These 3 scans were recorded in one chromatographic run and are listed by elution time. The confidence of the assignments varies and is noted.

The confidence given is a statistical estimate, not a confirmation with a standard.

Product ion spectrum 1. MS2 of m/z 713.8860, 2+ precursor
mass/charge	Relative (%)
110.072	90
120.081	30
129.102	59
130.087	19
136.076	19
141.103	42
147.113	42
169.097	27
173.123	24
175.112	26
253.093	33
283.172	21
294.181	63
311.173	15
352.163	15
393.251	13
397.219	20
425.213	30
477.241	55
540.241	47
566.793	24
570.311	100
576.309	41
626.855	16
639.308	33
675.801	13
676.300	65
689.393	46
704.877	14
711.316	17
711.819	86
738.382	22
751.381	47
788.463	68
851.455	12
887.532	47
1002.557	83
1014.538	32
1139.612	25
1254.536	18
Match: SSIHDVVLVGGSTR
Estimated confidence: very likely
Also possible: STVHDVVLVGGSTR [long shot]
Different peptides fit this precursor.
Modifications: none | Formula: C60H103N19O21 | Theoretical neutral mass: 1425.7576 Da | Cleavages seen: 8 of 13 | Order taken from the database: G10-R14
Fragment matches (top candidate):
- imm. H, 110.07
- int(HD), 253.09
- int(HDV), 352.16
- a4, 397.22
- b4, 425.21
- y5, 477.24
- b5, 540.24
- y11++, 570.31
- y6, 576.31
- y12++, 626.86
- b6, 639.31
- y7, 689.39
- prec-H2O++, 704.88
- b7, 738.38
- y8, 788.46
- b8, 851.46
- y9, 887.53
- y10, 1002.56
- y11, 1139.61

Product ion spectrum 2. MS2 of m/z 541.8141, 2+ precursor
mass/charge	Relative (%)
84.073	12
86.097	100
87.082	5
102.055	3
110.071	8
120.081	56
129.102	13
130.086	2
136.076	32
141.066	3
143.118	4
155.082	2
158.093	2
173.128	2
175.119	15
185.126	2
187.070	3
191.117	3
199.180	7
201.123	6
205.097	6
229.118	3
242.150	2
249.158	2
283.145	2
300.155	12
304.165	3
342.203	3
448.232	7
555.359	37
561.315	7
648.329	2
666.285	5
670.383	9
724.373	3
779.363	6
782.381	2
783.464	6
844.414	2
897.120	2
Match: ADILDPALVR
Estimated confidence: likely
Fragment matches:
- imm. L/I, 86.10
- y1-NH3, 158.09
- y1, 175.12
- int(AL), 185.13
- b2, 187.07
- int(DI-CO), 201.12
- int(DI), 229.12
- b3, 300.16
- int(DIL), 342.20
- y5, 555.36
- y6, 670.38
- y7, 783.46

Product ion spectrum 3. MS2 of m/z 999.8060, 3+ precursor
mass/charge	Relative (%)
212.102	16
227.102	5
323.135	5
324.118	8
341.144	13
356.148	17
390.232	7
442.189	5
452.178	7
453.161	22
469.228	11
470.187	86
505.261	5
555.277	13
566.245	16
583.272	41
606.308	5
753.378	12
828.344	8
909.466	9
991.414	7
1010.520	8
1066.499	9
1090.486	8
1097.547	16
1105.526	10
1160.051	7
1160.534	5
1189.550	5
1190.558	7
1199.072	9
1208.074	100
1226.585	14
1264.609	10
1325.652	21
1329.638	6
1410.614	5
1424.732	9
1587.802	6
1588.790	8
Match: NPEEIPWGETGAEYVVESTGVFTDKDK
Estimated confidence: near certain
Modifications: none | Formula: C133H197N31O48 | Theoretical neutral mass: 2996.3927 Da | Cleavages seen: 16 of 26 | Order taken from the database: N1-P2, P6-W7, G8-E13, G20-V21, K25-K27
Fragment matches:
- b2, 212.10
- int(PE), 227.10
- b3-H2O, 323.14
- b3-NH3, 324.12
- b3, 341.14
- int(PEE), 356.15
- y3, 390.23
- b4-H2O, 452.18
- b4-NH3, 453.16
- int(PEEI), 469.23
- b4, 470.19
- y4, 505.26
- a5, 555.28
- b5-NH3, 566.25
- b5, 583.27
- y5, 606.31
- y6, 753.38
- y8, 909.47
- y9, 1010.52
- y20++, 1066.50
- y10, 1097.55
- y22-H2O++, 1199.07
- y22++, 1208.07
- y11, 1226.59
- y23++, 1264.61
- y12, 1325.65
- b13, 1410.61
- y13, 1424.73
- y14, 1587.80

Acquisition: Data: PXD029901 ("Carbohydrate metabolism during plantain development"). Taxon: Musa AAB Group. Lyophilized fruit pulp; phenol extraction with ammonium acetate precipitation; 20 µg protein trypsin digested, C18 spin column cleanup; Ultimate 3000 UPLC with Q Exactive Orbitrap; label-free quantification in Progenesis with Mascot search. Conditions of this sample: material: fruit pulp; extract: phenol extraction, ammonium acetate precipitation, tryptic digest. Digestion enzyme: trypsin. Tandem mass spectra were obtained on Q Exactive.